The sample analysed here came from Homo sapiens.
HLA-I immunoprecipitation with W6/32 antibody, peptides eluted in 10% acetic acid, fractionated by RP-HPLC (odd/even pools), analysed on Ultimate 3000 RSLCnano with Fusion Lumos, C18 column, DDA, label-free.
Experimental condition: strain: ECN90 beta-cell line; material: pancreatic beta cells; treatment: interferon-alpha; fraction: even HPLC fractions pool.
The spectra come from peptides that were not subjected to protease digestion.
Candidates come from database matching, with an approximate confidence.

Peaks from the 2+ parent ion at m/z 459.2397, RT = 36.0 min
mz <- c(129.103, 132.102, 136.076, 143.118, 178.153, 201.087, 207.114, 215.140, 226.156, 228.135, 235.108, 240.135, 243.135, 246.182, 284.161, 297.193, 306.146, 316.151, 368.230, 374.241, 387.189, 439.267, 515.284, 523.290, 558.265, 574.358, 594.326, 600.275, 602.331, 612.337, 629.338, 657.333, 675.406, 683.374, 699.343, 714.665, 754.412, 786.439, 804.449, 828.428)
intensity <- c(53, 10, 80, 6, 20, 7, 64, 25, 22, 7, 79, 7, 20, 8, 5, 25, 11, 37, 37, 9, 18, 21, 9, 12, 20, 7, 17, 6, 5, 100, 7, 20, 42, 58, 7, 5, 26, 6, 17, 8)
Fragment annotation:
mz,ion
612.337,y6
136.076,Y immonium
235.108,b2
207.114,a2
683.374,y7
368.230,AAPK internal
316.151,y3
754.412,y8
297.193,APK internal
226.156,PK internal
387.189,y4
594.326,y6-H2O
523.290,PKAPE internal
306.146,b3
515.284,y5
828.428,b8
201.087,y2-H2O
240.135,AAP internal
602.331,b6
Possible identities:
1) YAAPKAPEA | very high
PTMs: none | Formula: C42H64N10O13 | Calculated monoisotopic mass: 916.4654 Da | Precursor error: -0.6 ppm | Matched intensity: 66% | Bonds covered: 7 of 8 | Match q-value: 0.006 | Stretches of unproven order: P7-E8